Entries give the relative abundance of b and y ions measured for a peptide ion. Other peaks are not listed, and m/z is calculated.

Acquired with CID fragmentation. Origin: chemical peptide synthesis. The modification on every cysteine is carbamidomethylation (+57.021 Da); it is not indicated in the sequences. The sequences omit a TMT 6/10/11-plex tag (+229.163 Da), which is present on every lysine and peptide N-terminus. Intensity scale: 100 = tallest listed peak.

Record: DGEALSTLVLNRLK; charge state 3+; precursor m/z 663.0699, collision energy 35
345.197/22 <b1>
376.276/51 <y1>
402.219/5 <b2>
436.798/5 <y5++>
486.332/8 <y6++>
489.360/41 <y2>
531.261/32 <b3>
542.874/5 <y7++>
593.398/8 <y8++>
602.298/43 <b4>
636.914/22 <y9++>
645.461/14 <y3>
693.456/19 <y10++>
715.382/27 <b5>
728.974/30 <y11++>
749.925/59 <b12++>
759.504/14 <y4>
793.496/11 <y12++>
802.414/11 <b6>
806.467/35 <b13++>
822.006/100 <y13++>
872.588/19 <y5>
903.462/19 <b7>
971.656/14 <y6>
1016.546/19 <b8>
1084.740/5 <y7>
1115.615/16 <b9>
1185.788/5 <y8>
1228.699/5 <b10>
1272.820/5 <y9>

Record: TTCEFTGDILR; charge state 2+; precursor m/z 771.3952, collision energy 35
287.171/2 <y5++>
288.203/2 <y2>
331.218/6 <b1>
401.287/72 <y3>
411.229/1 <y7++>
432.266/5 <b2>
516.314/2 <y4>
573.336/3 <y5>
592.296/5 <b3>
674.383/6 <y6>
721.339/24 <b4>
821.452/17 <y7>
868.407/12 <b5>
950.494/5 <y8>
969.455/7 <b6>
1026.476/4 <b7>
1110.525/9 <y9>
1141.503/100 <b8>
1211.573/15 <y10>
1254.587/14 <b9>
1367.671/17 <b10>

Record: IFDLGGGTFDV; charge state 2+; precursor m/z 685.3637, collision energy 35
233.113/28 <y2>
343.254/24 <b1>
380.182/38 <y3>
481.229/34 <y4>
490.323/28 <b2>
538.251/21 <y5>
595.272/34 <y6>
605.350/48 <b3>
652.294/76 <y7>
718.434/100 <b4>
765.378/21 <y8>
775.455/41 <b5>
832.477/34 <b6>
880.405/14 <y9>
889.498/34 <b7>
990.546/93 <b8>
1027.473/7 <y10>
1137.614/97 <b9>
1252.641/28 <b10>

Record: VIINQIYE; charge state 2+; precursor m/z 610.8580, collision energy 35
311.124/58 <y2>
329.239/1 <b1>
424.208/5 <y3>
442.323/8 <b2>
552.266/4 <y4>
555.407/8 <b3>
666.309/5 <y5>
669.450/3 <b4>
779.393/2 <y6>
797.508/19 <b5>
892.477/2 <y7>
910.592/100 <b6>
1073.656/7 <b7>

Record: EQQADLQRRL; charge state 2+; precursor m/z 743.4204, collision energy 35
288.203/3 <y2>
359.213/8 <b1>
444.304/1 <y3>
487.271/4 <b2>
564.318/8 <y9++>
572.363/5 <y4>
599.823/8 <b8++>
615.330/6 <b3>
677.873/99 <b9++>
685.447/59 <y5>
686.367/89 <b4>
800.474/5 <y6>
801.394/100 <b5>
914.478/3 <b6>
1042.537/4 <b7>
1127.628/3 <y9>
1198.638/7 <b8>

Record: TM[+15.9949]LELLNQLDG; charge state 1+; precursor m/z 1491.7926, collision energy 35
478.253/2 <b2>
591.337/3 <b3>
720.380/18 <b4>
833.464/25 <b5>
946.548/37 <b6>
1014.547/2 <y9>
1060.591/23 <b7>
1188.650/46 <b8>
1301.734/42 <b9>
1416.761/100 <b10>